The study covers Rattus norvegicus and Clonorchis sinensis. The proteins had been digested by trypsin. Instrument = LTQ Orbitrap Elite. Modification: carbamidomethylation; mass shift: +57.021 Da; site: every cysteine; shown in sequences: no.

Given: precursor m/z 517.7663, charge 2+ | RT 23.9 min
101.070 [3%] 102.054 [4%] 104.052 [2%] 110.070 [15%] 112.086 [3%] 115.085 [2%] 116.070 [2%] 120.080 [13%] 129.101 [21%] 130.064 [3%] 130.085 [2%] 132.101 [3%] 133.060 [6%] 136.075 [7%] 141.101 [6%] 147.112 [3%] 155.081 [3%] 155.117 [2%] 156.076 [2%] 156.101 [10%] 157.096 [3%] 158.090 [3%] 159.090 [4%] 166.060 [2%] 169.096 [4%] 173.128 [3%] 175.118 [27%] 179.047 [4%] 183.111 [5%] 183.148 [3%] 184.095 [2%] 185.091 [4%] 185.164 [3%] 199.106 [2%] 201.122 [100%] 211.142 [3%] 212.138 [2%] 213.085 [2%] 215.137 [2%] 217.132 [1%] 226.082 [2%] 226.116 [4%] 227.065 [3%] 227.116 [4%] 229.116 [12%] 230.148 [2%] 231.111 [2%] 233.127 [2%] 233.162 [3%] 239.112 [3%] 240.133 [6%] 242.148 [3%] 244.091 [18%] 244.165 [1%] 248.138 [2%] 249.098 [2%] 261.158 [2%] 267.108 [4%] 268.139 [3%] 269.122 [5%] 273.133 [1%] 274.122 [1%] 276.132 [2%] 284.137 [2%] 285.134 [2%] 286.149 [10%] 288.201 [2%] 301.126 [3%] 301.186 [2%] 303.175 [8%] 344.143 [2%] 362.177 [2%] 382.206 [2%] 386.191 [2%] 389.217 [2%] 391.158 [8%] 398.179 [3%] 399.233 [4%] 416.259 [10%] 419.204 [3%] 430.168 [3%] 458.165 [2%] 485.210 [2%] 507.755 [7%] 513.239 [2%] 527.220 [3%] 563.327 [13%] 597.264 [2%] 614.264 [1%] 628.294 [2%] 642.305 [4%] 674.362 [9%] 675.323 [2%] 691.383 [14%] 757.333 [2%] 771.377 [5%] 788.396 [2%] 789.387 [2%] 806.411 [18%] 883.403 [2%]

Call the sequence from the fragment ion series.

Precursor at m/z 517.7663 and 2+, hence neutral mass 1033.518 Da.

Series: y; read from: C-terminus; start: water plus a proton (19.018):
y1 175.118: +156.100 = R
y2 303.175: +128.057 = Q
y3 416.259: +113.084 = L/I
y4 563.327: +147.068 = F
y5 691.383: +128.056 = Q
y6 806.411: +115.028 = D
Last y -> MH+ (whole peptide): 228.11 = possibly D + L/I, or E + V (order not shown)

b ladder, read from the N-terminal end, beginning with a proton (1.007):
b2 229.116: +228.109 = possibly D + L/I, or E + V, or M + P (order not shown)
b3 344.143: +115.027 = D

Together the steps give [228.109 Da]DQFLQR, with each open stretch written as its mass. L = Leu or Ile.

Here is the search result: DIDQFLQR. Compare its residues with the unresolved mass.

228.109: DI, 228.111 by calculation
Its calculated mass is 1033.519 Da, and the precursor gives 1033.518.

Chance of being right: 0.99
Peak assignments: 175.12 [y1]; 303.18 [y2]; 416.26 [y3]; 563.33 [y4]; 691.38 [y5]; 806.41 [y6]; 229.12 [b2]; 344.14 [b3]; 158.09 [y1-17]; 286.15 [y2-17]; 399.23 [y3-17]; 674.36 [y5-17]; 788.40 [y6-18]; 789.39 [y6-17]; 201.12 [a2]; 233.16 [int. FL-28]; 242.15 [int. LQ]; 244.09 [int. DQ]; 248.14 [int. QF-28]; 261.16 [int. FL]; 276.13 [int. QF]; 389.22 [int. QFL]; 391.16 [int. DQF]; 101.07 [Imm-Q]; 112.09 [Imm-R-17]; 120.08 [Imm-F]